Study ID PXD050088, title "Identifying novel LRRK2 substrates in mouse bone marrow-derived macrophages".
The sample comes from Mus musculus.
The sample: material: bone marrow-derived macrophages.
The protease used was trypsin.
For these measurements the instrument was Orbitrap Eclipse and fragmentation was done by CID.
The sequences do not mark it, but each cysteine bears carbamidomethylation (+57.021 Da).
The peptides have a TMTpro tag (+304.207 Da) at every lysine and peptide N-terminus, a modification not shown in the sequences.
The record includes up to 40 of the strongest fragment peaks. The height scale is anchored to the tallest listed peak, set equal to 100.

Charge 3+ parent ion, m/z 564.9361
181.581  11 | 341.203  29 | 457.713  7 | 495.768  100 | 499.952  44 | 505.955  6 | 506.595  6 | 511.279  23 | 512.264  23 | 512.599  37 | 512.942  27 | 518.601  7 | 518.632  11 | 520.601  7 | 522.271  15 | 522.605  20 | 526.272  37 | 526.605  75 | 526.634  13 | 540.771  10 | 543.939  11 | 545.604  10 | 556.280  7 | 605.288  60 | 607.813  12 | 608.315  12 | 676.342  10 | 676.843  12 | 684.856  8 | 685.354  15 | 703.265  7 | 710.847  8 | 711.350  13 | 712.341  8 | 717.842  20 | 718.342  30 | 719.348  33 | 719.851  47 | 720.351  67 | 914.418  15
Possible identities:
- YGRPPDSHHS(ph)R (confidence 0.98)
PTMs: phosphorylation on S10
Chemical formula: C63[13C]7H107N22[15N]2O23P
Precursor error: +0.6 ppm
Bonds covered: 4 of 10
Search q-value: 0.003
Source protein: Serine/arginine-rich splicing factor 2 (Srsf2, Q62093)
Position in protein: 92-102
Species: Mus musculus
Measured neutral mass: 1691.786 Da
Residues whose order the peaks leave open: Y1-R3, P4-D6, S7-H8, S10-R11
Fragment ions: [(341.203, "b3(2+)"), (457.713, "y8-98(2+)"), (495.768, "b6(2+)"), (605.288, "y5-98"), (607.813, "b8(2+)"), (608.315, "b8(2+) isotope"), (676.342, "b9(2+)"), (676.843, "b9(2+) isotope"), (703.265, "y5"), (710.847, "b10-98(2+)"), (711.350, "b10-98(2+) isotope"), (914.418, "y8-98")]